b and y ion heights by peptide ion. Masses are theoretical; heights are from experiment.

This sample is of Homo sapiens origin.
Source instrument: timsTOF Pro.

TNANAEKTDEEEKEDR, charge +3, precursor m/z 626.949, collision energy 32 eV
287.135	1.00 = b3
739.834	0.84 = y12++
832.374	0.74 = y14++
796.855	0.73 = y13++
676.326	0.58 = y5
547.283	0.56 = y4
805.369	0.56 = y6
467.709	0.53 = y7++
575.747	0.51 = y9++
525.223	0.50 = y8++
639.794	0.48 = y10++
704.315	0.44 = y11++
419.188	0.42 = y3
472.215	0.37 = b5
934.411	0.37 = y7
1150.486	0.33 = y9
1278.581	0.29 = y10
1049.438	0.20 = y8
1407.623	0.17 = y11

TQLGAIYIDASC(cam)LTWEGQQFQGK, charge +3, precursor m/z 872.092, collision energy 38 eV
784.862	1.00 = y13++
661.330	0.85 = y11++
921.442	0.83 = y8
747.404	0.80 = b7
792.400	0.76 = y7
332.193	0.75 = y3
1481.684	0.70 = y12
1136.539	0.64 = y20++
860.488	0.63 = b8
975.515	0.62 = b9
471.256	0.58 = b5
1046.552	0.57 = b10
1208.569	0.48 = y10
607.320	0.47 = y5
1107.522	0.47 = y9
1568.716	0.47 = y13
400.219	0.40 = b4
1193.081	0.39 = y21++
584.340	0.21 = b6
735.378	0.11 = y6

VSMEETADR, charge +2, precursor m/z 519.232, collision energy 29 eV
462.231	1.00 = y4
720.316	0.95 = y6
591.273	0.74 = y5
938.388	0.71 = y8
361.183	0.68 = y3
576.233	0.59 = b5
851.356	0.28 = y7

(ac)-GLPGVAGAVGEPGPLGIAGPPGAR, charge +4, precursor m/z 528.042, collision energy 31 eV
625.342	1.00 = y7
554.305	0.50 = y6
900.492	0.48 = y21++
738.426	0.35 = y8
537.303	0.19 = b6

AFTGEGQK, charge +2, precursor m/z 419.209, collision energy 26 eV
619.305	1.00 = y6
518.257	0.51 = y5
506.225	0.49 = b5
332.193	0.41 = y3
766.373	0.37 = y7
461.235	0.33 = y4

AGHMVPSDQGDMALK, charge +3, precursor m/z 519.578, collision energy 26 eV
266.125	1.00 = b3
531.250	0.82 = y10++
634.323	0.75 = y6
496.234	0.60 = b5
397.165	0.52 = b4
260.197	0.48 = y2
297.147	0.48 = b6++
398.176	0.48 = b8++
317.665	0.43 = y6++
680.318	0.40 = b7
331.234	0.39 = y3
462.274	0.38 = y4
762.381	0.31 = y7
795.345	0.31 = b8
577.301	0.29 = y5
877.408	0.28 = y8
1095.452	0.24 = b11
439.208	0.19 = y8++

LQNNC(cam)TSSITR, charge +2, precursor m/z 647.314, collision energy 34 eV
242.150	1.00 = b2
630.266	0.83 = b5
276.167	0.69 = y2
563.315	0.65 = y5
1052.479	0.60 = y9
470.236	0.54 = b4
664.362	0.49 = y6
356.193	0.41 = b3
476.283	0.40 = y4
824.393	0.35 = y7
938.436	0.28 = y8

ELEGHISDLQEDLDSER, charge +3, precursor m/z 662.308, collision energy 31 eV
863.374	1.00 = y7
734.332	0.41 = y6
506.221	0.32 = y4
619.305	0.20 = y5
881.400	0.18 = b8
994.484	0.14 = b9
391.194	0.10 = y3
991.433	0.10 = y8
871.895	0.06 = y15++
679.341	0.05 = b6
1104.517	0.05 = y9
496.220	0.05 = y8++
566.257	0.05 = b5
561.775	0.04 = b10++
441.204	0.03 = b8++
552.762	0.03 = y9++
766.373	0.03 = b7
1122.543	0.03 = b10
243.134	0.03 = b2
432.191	0.03 = y7++
683.810	0.02 = b12++
626.296	0.02 = b11++
253.614	0.02 = y4++
610.276	0.02 = y10++
778.863	0.02 = y13++
310.156	0.02 = y5++
1306.576	0.02 = y11
710.334	0.02 = y12++
928.437	0.01 = y16++
429.198	0.01 = b4
304.162	0.01 = y2
497.746	0.01 = b9++
740.352	0.01 = b13++
807.374	0.01 = y14++
1219.544	0.01 = y10
372.177	0.01 = b3
1251.585	0.01 = b11
1366.612	0.01 = b12
367.669	0.01 = y6++
1419.660	0.01 = y12
653.792	0.01 = y11++
797.865	0.01 = b14++
1479.696	0.01 = b13

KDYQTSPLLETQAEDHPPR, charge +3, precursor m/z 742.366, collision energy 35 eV
475.228	1.00 = y8++
588.301	0.90 = b10++
525.752	0.76 = y9++
1175.594	0.74 = b10
751.884	0.69 = y13++
991.484	0.69 = y17++
795.400	0.66 = y14++
928.937	0.64 = b16++
590.273	0.62 = y10++
1292.623	0.58 = y11
369.224	0.55 = y3
802.894	0.54 = b14++
535.251	0.50 = b4
636.299	0.50 = b5
621.310	0.50 = y5
738.372	0.45 = b13++
1046.552	0.40 = b9
506.283	0.39 = y4
723.331	0.38 = b6
933.468	0.36 = b8
407.193	0.34 = b3
1050.496	0.34 = y9
750.353	0.33 = y6
821.390	0.31 = y7
949.449	0.31 = y8
1179.539	0.29 = y10
1276.642	0.06 = b11

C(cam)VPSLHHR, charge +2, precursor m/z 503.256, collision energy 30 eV
260.106	1.00 = b2
746.406	0.97 = y6
312.178	0.84 = y2
562.321	0.81 = y4
649.353	0.72 = y5
449.237	0.61 = y3

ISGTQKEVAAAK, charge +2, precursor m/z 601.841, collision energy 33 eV
1002.558	1.00 = y10
258.145	0.55 = b3
487.251	0.54 = b5
459.293	0.44 = y5
844.489	0.41 = y8
985.531	0.39 = b10
716.430	0.26 = y7

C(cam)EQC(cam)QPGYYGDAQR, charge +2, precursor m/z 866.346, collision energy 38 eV
1026.464	1.00 = y9
706.228	0.60 = b5
709.326	0.35 = y6
578.170	0.34 = b4
418.139	0.32 = b3
546.263	0.31 = y5
303.178	0.26 = y2
929.411	0.22 = y8
489.242	0.21 = y4
1314.553	0.21 = y11
374.215	0.20 = y3
290.081	0.18 = b2
1023.366	0.18 = b8
872.390	0.18 = y7
803.281	0.15 = b6
1442.612	0.13 = y12
1186.429	0.09 = b9
1154.522	0.07 = y10

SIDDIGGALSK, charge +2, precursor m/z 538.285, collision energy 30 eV
418.266	1.00 = y4
875.447	0.60 = y9
645.393	0.58 = y7
475.287	0.58 = y5
532.309	0.46 = y6
760.420	0.34 = y8

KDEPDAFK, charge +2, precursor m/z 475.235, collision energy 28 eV
373.172	1.00 = b3
656.289	0.75 = b6
821.368	0.62 = y7
294.181	0.53 = y2
706.341	0.53 = y6
577.298	0.49 = y5
585.251	0.43 = b5
365.218	0.41 = y3